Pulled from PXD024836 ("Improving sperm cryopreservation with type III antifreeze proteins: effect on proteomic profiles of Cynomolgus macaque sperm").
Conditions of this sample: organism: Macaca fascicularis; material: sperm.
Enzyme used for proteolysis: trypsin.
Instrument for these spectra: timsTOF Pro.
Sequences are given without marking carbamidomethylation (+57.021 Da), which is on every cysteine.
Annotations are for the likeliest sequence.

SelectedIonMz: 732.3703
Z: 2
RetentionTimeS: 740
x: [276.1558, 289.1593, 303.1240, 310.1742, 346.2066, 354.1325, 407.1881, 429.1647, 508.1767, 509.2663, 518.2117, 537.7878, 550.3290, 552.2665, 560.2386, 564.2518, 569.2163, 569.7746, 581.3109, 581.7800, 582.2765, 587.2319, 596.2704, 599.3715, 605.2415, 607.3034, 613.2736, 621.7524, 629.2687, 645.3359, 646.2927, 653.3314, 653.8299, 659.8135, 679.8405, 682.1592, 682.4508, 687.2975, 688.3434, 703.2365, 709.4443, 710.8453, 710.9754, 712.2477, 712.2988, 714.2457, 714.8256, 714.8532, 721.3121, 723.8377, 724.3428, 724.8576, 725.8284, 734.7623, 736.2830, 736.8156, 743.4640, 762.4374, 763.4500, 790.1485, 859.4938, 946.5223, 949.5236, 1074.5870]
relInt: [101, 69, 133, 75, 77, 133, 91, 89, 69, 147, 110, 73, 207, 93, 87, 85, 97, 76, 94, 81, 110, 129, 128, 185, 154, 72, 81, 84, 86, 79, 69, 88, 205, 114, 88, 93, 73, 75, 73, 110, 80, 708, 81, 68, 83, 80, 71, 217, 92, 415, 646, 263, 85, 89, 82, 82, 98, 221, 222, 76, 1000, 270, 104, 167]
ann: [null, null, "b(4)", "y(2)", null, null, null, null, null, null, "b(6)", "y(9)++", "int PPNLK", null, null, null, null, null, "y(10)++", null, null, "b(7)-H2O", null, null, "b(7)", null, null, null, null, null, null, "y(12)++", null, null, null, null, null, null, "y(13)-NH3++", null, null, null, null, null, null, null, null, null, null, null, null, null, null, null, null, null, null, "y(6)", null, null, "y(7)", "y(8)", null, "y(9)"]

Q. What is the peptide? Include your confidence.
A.
1. ASGSSQSPPNLKYK 99%

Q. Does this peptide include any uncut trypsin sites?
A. Missed cleavage count: 1; located after K12.

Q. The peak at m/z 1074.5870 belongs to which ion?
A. The peak at m/z 1074.5870 comes from y(9), that is, the last 9 residues (QSPPNLKYK), charge 1+.

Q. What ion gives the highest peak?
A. m/z 859.4938 is identified as y(7), representing the last 7 residues (PPNLKYK), charge 1+.

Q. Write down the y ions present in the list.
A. y2, y6, y7, y8, y9, y10 and y12.